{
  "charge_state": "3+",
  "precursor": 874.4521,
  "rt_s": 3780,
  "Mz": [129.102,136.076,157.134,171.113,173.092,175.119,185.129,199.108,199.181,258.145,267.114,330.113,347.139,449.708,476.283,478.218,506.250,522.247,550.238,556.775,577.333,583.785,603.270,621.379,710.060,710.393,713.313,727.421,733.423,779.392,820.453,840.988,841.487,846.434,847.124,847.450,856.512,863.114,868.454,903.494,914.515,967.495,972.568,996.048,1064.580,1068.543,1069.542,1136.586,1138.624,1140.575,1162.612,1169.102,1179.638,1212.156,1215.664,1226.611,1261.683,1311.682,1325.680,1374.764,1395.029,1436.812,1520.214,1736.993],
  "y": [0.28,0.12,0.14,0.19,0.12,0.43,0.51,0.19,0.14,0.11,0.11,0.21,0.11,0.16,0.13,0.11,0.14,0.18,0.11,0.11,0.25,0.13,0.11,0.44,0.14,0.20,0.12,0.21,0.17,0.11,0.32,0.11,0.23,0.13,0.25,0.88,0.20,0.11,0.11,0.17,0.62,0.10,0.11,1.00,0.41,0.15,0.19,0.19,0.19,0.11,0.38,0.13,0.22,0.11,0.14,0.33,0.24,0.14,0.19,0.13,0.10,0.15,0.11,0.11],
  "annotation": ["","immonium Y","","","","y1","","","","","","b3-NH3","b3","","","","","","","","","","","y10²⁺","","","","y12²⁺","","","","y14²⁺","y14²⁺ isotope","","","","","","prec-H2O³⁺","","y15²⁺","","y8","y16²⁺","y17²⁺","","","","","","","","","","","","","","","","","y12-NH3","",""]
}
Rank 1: QAM[Oxidation]FHYFQVPDRLGILTHLYR
Estimated probability: 90%
Calculated mass: 2620.3373 Da; Error: -1.1 ppm; Intensity explained: 31%; Backbone bonds with an ion: 9 of 20; Protein match: N-acetyl-D-glucosamine kinase (NAGK, Q9UJ70); Residues the ladder does not order: Q1-M3, Q8-V9, P10-D11, R12-L13, G14-Y20
Probably mixed in: LATPTYGDLNHLVSATM[Oxidation]SGVTTSLR, 3+, precursor 874.45. Ions: b2 185.13, y4 476.28, y5 577.33, y7 733.42, y8 820.45, y9 967.50, y10 1068.54, y12 1226.61, y13 1325.68

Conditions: Source organism: Homo sapiens. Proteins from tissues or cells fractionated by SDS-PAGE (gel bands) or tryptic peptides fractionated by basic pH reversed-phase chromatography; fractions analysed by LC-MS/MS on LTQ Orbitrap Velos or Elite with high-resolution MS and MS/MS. The sample: clinical group: histologically normal; time: fetal; material: ovary; extract: basic reversed-phase peptide fractionation; method: basic reversed-phase fractionation, LTQ Orbitrap Elite; fraction: 03. The sample was digested using trypsin. Method used for fragmentation: HCD.